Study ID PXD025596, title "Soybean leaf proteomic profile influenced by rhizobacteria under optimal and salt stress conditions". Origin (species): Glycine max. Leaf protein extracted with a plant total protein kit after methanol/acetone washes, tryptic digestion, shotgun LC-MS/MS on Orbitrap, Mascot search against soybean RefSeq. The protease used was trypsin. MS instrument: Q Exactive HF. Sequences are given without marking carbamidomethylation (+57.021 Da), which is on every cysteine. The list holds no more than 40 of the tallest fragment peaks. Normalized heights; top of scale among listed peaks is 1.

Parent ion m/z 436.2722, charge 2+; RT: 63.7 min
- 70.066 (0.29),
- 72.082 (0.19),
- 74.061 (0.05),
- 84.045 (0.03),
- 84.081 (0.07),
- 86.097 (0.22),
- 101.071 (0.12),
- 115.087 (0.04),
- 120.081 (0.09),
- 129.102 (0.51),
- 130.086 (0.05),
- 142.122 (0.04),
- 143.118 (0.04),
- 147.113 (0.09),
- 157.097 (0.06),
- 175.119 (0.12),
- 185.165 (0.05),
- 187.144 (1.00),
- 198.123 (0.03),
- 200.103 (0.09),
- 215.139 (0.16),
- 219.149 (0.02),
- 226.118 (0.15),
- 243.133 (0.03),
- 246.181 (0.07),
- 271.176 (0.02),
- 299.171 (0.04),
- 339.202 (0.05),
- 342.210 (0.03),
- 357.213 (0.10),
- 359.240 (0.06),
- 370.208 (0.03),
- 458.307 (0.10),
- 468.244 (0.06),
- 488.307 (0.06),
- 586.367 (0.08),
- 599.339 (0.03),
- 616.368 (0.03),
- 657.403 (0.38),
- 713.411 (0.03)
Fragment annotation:
| m/z | ion |
|---|---|
| 175.12 | y1 |
| 359.24 | y3 |
| 458.31 | y4 |
| 586.37 | y5 |
| 657.40 | y6 |
| 215.14 | b2 |
| 271.18 | y2-NH3 |
| 342.21 | y3-NH3 |
| 74.06 | a1 |
| 187.14 | a2 |
| 200.10 | int. AQ |
| 299.17 | int. AQV |
| 370.21 | int. AQVA |
| 72.08 | imm V |
| 84.05 | imm Q-NH3 |
| 86.10 | imm L/I |
| 101.07 | imm Q |
Proposed sequence: TIAQVALR (99%)
Calculated monoisotopic mass: 870.5287 Da
Intensity explained: 58%